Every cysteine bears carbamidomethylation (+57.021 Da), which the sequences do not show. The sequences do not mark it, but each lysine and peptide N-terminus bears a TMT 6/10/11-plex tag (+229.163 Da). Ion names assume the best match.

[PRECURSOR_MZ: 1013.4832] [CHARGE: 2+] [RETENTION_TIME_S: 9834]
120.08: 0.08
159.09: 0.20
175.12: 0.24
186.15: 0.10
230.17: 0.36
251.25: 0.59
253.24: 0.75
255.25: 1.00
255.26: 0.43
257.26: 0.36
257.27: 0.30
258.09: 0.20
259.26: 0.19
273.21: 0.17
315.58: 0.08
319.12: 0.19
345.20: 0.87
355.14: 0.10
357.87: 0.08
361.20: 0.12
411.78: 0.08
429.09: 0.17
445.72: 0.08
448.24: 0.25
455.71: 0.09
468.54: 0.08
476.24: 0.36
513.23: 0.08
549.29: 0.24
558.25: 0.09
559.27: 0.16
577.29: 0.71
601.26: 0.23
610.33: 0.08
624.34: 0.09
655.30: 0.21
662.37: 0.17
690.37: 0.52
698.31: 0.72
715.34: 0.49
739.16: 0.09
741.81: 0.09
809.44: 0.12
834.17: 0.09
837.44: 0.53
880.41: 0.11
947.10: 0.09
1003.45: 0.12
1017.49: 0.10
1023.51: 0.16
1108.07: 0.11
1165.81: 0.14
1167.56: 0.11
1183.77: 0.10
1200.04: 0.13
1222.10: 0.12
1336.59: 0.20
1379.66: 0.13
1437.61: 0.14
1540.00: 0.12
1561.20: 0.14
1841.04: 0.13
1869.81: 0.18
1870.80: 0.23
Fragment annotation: 175.12 [y1 +R], 361.20 [y2 +W], 715.34 [y5 +PPC], 1003.45 [y9], 1336.59 [y11 +FW], 345.20 [b1 +D], 476.24 [b2 +M], 577.29 [b3 +T], 690.37 [b4 +L], 837.44 [b5 +F], 1023.51 [b6 +W], 1167.56 [b8 +GS], 601.26 [y4-NH3], 698.31 [y5-NH3], 559.27 [b3-H2O], 448.24 [a2], 549.29 [a3], 662.37 [a4], 809.44 [a5], 258.09 [int(PC)], 355.14 [int(PPC)], 120.08 [imm. F], 159.09 [imm. W], 230.17 [tag ion]
Plausible peptides:
  DMTLFWGSGSPPCWR: 99%
Modifications: only the fixed ones; Molecular formula: C89[13C]4H133N22[15N]O24S2; Calculated mass: 2024.9440 Da; Mass error: +3.9 ppm; Share of listed intensity explained: 49%; Neutral mass: 2024.952 Da; Residues the ladder does not order: G7-S8, G9-S10, P11-C13

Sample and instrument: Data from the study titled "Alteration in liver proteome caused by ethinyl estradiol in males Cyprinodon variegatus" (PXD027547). Organism(s): Cyprinodon variegatus. Recorded for this sample: run type: fraction series; material: liver; sex: male; TMT mix: 5 ethinyl estradiol 100 ng/L pools and 5 solvent control (DMSO) pools; time: 7 days exposure. Protein digestion was performed with trypsin. Instrument used: LTQ Orbitrap Elite.